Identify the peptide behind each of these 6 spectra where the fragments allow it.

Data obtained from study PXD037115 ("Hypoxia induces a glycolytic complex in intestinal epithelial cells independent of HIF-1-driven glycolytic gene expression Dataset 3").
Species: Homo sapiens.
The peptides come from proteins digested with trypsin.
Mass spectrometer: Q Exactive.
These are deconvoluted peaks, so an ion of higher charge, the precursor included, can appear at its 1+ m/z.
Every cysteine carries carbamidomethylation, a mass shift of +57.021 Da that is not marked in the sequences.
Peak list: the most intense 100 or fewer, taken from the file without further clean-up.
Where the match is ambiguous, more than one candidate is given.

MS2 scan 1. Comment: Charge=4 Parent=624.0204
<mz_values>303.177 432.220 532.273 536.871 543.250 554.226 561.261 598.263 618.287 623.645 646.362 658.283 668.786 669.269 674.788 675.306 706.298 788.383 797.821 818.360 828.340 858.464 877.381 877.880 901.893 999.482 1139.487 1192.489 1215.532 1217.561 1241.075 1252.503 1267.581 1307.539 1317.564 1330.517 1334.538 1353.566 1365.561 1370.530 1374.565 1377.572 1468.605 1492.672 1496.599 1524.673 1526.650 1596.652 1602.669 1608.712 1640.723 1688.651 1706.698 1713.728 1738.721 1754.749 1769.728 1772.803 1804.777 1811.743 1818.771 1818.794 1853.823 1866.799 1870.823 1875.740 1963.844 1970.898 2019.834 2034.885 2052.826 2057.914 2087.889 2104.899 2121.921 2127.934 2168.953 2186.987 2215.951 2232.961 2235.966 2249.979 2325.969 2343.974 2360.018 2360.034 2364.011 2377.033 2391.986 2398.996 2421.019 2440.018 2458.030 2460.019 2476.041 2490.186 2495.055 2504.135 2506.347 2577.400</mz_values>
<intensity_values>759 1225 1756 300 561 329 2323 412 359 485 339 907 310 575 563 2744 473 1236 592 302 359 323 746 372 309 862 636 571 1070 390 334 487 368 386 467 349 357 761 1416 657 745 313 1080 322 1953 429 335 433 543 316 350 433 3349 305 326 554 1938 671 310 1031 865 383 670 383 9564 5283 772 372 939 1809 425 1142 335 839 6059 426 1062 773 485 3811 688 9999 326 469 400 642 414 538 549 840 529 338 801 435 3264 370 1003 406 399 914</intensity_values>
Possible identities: not identified

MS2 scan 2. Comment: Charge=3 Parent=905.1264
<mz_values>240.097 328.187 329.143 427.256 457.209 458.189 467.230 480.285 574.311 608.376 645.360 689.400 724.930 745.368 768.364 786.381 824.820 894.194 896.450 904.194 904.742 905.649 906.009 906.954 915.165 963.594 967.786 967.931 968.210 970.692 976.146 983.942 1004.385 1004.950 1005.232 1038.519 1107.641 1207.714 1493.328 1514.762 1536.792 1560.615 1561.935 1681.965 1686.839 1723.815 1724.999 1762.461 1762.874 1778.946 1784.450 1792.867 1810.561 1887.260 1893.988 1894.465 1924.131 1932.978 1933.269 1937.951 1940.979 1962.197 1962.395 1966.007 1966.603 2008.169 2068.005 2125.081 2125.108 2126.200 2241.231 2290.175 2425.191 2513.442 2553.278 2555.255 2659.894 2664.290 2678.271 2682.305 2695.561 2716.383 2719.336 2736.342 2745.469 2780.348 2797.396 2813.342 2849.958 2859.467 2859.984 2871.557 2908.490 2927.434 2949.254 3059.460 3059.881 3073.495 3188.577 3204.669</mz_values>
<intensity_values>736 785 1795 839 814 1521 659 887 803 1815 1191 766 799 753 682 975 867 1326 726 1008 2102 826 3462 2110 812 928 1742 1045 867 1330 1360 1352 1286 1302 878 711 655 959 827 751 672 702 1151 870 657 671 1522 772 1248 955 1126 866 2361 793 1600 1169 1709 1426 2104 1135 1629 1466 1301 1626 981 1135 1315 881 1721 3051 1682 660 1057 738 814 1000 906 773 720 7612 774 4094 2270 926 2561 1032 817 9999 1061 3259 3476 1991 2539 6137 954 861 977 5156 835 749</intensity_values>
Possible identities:
- VIDVFAMPQSGTGVSVEAVDPVFQAK, carrying a sodium ion in place of a proton (+21.982 Da) at an undetermined site (40%)
Peak annotations:
* 328.187 = b3
* 427.256 = b4
* 645.360 = b6
* 689.400 = y6
* 1792.867 = b18-H2O
* 1937.951 = y19

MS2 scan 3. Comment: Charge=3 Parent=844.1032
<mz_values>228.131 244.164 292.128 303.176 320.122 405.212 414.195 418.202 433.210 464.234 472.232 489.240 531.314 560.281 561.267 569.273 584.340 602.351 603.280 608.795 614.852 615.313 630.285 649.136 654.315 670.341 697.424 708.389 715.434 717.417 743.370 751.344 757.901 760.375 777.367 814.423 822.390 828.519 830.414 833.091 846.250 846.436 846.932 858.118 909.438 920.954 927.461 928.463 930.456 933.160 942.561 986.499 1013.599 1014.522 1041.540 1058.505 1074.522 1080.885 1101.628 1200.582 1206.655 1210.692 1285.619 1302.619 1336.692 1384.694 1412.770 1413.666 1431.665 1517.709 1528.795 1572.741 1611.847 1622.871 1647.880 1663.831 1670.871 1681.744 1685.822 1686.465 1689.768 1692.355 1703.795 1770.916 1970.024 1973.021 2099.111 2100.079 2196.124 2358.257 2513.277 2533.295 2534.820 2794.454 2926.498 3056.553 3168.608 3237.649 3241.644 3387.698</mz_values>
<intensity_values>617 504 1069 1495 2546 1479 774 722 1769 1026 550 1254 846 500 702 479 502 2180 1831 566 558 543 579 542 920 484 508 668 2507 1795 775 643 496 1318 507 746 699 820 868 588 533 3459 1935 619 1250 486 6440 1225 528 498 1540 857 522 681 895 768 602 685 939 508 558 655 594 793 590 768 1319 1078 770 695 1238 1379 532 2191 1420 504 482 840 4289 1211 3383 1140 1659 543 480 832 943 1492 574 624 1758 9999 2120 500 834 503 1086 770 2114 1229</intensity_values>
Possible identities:
- NGFIQSLKDDPSQSANLLAEAK(prop)K (85%)
PTMs: propionylation on K22
Bond coverage: 11 of 22
From protein: Immunoglobulin G-binding protein A (spa, P38507)
Order taken from the database: N1-I4, S6-L7, K8-D10, P11-S12, Q13-S14, E20-K23
Peak annotations:
* 531.314 = y4
* 560.281 = b5
* 584.340 = y5-H2O
* 602.351 = y5
* 614.852 = y11^2+
* 630.285 = b6-NH3
* 697.424 = y6-H2O
* 715.434 = y6
* 743.370 = b7-NH3
* 828.519 = y7
* 942.561 = y8
* 986.499 = b9-NH3
* 1013.599 = y9
* 1041.540 = y19-NH3^2+
* 1210.692 = y11-H2O
* 1285.619 = b12-NH3
* 1302.619 = b12
* 1412.770 = y13
* 1413.666 = b13-NH3
* 1517.709 = b14
* 1770.916 = y16
* 2099.111 = y19

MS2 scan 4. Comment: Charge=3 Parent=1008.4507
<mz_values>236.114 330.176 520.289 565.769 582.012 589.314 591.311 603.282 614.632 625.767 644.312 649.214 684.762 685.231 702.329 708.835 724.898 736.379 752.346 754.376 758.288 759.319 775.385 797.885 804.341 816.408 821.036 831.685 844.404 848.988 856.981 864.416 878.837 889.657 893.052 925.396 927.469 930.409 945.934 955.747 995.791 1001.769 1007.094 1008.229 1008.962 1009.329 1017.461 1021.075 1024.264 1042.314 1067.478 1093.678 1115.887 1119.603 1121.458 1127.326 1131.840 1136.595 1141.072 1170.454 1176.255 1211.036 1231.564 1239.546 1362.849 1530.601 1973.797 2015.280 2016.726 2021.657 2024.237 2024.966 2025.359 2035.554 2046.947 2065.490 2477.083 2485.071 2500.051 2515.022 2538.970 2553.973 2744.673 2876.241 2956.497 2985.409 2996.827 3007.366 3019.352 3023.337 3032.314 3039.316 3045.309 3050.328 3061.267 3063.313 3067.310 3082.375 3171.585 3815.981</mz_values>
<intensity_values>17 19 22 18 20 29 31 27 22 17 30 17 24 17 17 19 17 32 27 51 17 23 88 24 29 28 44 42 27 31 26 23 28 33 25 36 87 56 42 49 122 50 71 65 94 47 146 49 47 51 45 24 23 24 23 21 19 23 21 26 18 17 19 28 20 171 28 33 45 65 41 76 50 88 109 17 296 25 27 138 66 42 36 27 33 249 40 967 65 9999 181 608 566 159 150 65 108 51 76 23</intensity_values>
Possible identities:
- SFIKDYPVVSIEDPFDQDDWGAWQK, carrying a calcium ion in place of two protons (+37.947 Da) at an undetermined site (30%)
Peak annotations:
* 330.176 = b3-H2O
* 589.314 = y5
* 591.311 = b5
* 708.835 = b12^2+
* 736.379 = b6-H2O
* 754.376 = b6
* 775.385 = y6
* 804.341 = y13^2+
* 878.837 = y14-H2O^2+
* 945.934 = b16^2+
* 1067.478 = b18^2+
* 1136.595 = b10
* 3023.337 = precursor

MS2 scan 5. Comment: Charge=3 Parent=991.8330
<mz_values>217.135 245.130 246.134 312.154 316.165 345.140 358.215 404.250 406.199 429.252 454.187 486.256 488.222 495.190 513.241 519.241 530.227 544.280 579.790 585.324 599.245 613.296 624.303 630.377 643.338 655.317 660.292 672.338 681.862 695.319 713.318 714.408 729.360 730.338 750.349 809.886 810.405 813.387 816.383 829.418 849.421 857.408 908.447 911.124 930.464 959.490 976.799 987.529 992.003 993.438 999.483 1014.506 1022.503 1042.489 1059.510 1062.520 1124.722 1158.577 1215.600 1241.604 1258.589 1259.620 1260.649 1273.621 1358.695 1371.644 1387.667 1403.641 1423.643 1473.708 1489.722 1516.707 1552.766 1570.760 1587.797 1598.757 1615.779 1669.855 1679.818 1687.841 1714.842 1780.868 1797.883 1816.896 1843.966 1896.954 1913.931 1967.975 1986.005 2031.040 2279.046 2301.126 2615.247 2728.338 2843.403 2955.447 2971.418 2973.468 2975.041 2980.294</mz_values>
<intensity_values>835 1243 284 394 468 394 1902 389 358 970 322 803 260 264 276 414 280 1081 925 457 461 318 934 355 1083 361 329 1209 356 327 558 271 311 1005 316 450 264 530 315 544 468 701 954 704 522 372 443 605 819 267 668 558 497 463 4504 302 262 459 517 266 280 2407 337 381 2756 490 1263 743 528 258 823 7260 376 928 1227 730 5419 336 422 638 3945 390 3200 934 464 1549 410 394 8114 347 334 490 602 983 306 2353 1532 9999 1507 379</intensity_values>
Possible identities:
- MLLADQGQSWKEEVVTVETWQE(-h2o)GSLK (75%)
Peak annotations:
* 217.135 = a2
* 245.130 = b2
* 246.134 = b2 M+1
* 358.215 = b3
* 404.250 = y4
* 429.252 = b4
* 486.256 = int KEEV
* 544.280 = b5
* 579.790 = y10^2+
* 643.338 = y6
* 655.317 = b6-NH3
* 672.338 = b6
* 729.360 = b7
* 750.349 = b13-NH3^2+
* 829.418 = y7
* 849.421 = b15-NH3^2+
* 857.408 = b8
* 908.447 = b16^2+
* 930.464 = y8
* 1022.503 = b18^2+
* 1042.489 = y9-NH3
* 1059.510 = y9
* 1158.577 = y10
* 1215.600 = y21^2+
* 1241.604 = b11-NH3
* 1259.620 = y11
* 1358.695 = y12
* 1387.667 = b12
* 1516.707 = b13
* 1598.757 = b14-NH3
* 1615.779 = b14
* 1714.842 = b15
* 1797.883 = b16-H2O
* 1896.954 = b17-H2O
* 2973.468 = precursor

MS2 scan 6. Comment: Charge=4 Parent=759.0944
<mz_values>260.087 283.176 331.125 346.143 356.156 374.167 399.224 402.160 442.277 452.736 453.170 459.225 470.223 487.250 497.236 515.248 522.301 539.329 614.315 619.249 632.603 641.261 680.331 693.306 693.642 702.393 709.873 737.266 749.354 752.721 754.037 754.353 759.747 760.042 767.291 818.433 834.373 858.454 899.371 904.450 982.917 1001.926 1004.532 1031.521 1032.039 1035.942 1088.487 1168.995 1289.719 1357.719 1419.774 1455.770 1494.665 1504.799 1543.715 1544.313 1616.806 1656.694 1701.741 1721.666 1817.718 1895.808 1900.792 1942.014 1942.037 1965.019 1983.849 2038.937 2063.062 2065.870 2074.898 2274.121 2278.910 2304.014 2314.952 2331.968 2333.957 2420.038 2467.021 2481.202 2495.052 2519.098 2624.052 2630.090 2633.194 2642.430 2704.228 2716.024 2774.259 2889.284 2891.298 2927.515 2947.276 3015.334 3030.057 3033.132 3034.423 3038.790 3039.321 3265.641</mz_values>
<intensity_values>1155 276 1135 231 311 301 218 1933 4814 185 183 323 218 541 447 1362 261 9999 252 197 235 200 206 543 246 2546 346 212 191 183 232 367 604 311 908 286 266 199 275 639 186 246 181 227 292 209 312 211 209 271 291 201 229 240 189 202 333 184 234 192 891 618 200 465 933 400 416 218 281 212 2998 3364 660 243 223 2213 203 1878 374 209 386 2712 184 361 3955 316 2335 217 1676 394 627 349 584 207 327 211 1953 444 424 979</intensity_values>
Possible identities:
- SGDAAIVDMVPGKPMCVESFSDYPPLGR + a potassium ion in place of a proton (+37.956 Da) (site open) (40%)
Peak annotations:
* 260.087 = b3
* 283.176 = int PGK
* 331.125 = b4
* 374.167 = a5
* 402.160 = b5
* 442.277 = y4
* 452.736 = y8^2+
* 487.250 = a6
* 497.236 = b6-H2O
* 515.248 = b6
* 522.301 = y5-NH3
* 539.329 = y5
* 614.315 = b7
* 702.393 = y6
* 754.353 = b15^2+
* 767.291 = b8
* 904.450 = y8
* 982.917 = b19-H2O^2+
* 1895.808 = b18
* 2314.952 = b22-NH3
* 2331.968 = b22
* 2420.038 = y21
* 2467.021 = a23
* 2495.052 = b23
* 2519.098 = y22
* 2774.259 = y25
* 2889.284 = y26